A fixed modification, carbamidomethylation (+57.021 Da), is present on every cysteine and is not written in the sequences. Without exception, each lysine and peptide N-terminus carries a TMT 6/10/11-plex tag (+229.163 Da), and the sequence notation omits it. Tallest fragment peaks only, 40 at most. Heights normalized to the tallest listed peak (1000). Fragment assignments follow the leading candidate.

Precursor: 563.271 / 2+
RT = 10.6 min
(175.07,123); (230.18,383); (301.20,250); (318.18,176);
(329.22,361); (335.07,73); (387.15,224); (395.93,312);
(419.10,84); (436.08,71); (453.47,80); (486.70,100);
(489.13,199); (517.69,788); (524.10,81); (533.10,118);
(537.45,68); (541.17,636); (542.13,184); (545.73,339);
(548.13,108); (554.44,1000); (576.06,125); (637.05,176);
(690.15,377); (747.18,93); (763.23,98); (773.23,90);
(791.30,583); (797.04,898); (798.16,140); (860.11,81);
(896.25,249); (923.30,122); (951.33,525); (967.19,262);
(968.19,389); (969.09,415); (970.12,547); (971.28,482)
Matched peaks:
* 175.07 = y1
* 301.20 = a1
* 329.22 = b1
* 335.07 = y2
* 419.10 = y3-17
* 436.08 = y3
* 489.13 = b2
* 533.10 = y4-17
* 548.13 = a3
* 554.44 = prec-18^2
* 576.06 = b3
* 637.05 = y5
* 690.15 = b4
* 763.23 = a5
* 773.23 = b5-18
* 791.30 = b5
* 797.04 = y6
* 798.16 = y6 isotope
* 923.30 = a6
* 951.33 = b6
Possible sequences:
* VCSNTCR: 0.99
Chemical formula: C40[13C]4H77N14[15N]O15S2
Calculated mass: 1124.5270 Da
Share of listed intensity explained: 48%
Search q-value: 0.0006
Stretches of unproven order: none

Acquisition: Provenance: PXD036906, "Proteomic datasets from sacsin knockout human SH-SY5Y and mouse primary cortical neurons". Sample origin: Mus musculus. Proteolysis was carried out with trypsin. Fragmented by CID. Fragments were measured at unit resolution, so match them within 0.5 m/z.